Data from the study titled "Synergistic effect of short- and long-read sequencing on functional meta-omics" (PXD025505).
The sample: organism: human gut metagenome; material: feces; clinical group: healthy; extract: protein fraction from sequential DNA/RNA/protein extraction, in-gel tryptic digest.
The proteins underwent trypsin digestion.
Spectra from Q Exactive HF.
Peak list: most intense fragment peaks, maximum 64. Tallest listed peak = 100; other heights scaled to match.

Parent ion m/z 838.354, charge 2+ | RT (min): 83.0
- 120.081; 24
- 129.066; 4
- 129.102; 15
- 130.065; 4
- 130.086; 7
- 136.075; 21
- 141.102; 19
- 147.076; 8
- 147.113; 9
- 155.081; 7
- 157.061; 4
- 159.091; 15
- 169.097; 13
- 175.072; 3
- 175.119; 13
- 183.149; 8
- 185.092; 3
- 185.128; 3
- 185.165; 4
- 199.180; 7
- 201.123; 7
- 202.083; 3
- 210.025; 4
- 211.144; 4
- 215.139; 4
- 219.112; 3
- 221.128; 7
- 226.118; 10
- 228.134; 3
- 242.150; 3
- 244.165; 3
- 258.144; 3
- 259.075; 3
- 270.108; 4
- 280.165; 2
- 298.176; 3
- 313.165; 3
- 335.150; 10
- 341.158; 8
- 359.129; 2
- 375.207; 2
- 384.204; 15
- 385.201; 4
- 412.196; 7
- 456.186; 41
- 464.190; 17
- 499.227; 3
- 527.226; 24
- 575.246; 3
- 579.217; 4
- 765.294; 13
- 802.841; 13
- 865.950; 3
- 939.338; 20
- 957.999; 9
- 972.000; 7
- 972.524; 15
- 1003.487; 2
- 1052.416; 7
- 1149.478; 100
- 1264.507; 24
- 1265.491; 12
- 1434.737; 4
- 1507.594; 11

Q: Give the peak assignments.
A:
y1 175.119
y2 335.150
y3 464.190
y4 579.217
y5 765.294
y6 939.338
y7 1052.416
y8 1149.478
y8^2 575.246
y9 1264.507
y11 1507.594
y12^2 802.841
b2 169.097
b3 226.118
b4 412.196
b5 527.226
a2 141.102
a4 384.204
a5 499.227
internal PG 155.081
internal PL-28 183.149
internal PL 211.144
internal PGW 341.158
internal PGWD 456.186
immonium W 159.091

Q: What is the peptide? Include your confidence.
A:
1. APGWDPLC[+71.0371]WDEC[+57.0215]R (prob. 90%)

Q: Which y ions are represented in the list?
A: y1, y2, y3, y4, y5, y6, y7, y8, y9, y11 and y12.

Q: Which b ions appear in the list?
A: b2, b3, b4 and b5.

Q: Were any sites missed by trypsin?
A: No site was missed.

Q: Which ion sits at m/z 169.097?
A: Assignment for m/z 169.097: b2, i.e. the first 2 residues (AP), charge 1+.